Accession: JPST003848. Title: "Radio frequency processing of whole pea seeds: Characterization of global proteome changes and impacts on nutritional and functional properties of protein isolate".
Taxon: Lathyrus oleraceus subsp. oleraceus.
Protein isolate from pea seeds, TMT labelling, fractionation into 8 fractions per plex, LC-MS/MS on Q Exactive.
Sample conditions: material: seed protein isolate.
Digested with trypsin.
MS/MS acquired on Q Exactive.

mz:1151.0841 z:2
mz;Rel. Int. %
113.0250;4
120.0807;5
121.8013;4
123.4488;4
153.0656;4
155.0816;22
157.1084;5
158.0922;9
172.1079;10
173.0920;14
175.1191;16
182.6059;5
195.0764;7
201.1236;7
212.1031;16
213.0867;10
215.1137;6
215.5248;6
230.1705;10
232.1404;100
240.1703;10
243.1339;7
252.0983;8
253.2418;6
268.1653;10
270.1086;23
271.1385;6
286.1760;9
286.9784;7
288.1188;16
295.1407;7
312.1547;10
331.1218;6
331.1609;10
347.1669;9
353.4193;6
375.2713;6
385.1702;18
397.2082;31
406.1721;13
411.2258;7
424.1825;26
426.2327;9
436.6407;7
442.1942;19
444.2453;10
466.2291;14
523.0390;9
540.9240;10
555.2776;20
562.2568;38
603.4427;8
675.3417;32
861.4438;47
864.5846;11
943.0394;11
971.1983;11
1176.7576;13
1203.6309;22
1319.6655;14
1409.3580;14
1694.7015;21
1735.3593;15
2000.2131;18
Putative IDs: {"(+42.01)-STGPGLESLVDQTISVITNDGR": "99%"}
Chemical formula: C96H161N27O38 | Theoretical neutral mass: 2300.1496 Da | Precursor mass error: +1.8 ppm | Explained intensity: 58% | Bond coverage: 11 of 21 | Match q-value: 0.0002 | Species: Pisum sativum
Annotated peaks:
mz,ion
155.0816,int. GP
157.1084,y1-H2O+
158.0922,y1-NH3+
175.1191,y1+
201.1236,int. SL
212.1031,int. GPG
213.0867,b2-H2O+
215.1137,y2-NH3+
232.1404,y2+
243.1339,int. LE
268.1653,int. PGL
270.1086,b3-H2O+
288.1188,b3+
331.1218,int. TND
347.1669,y3+
385.1702,b4+
397.2082,int. PGLE
424.1825,b5-H2O+
442.1942,b5+
555.2776,b6+
562.2568,y5+
675.3417,y6+
861.4438,y8+
1203.6309,y11+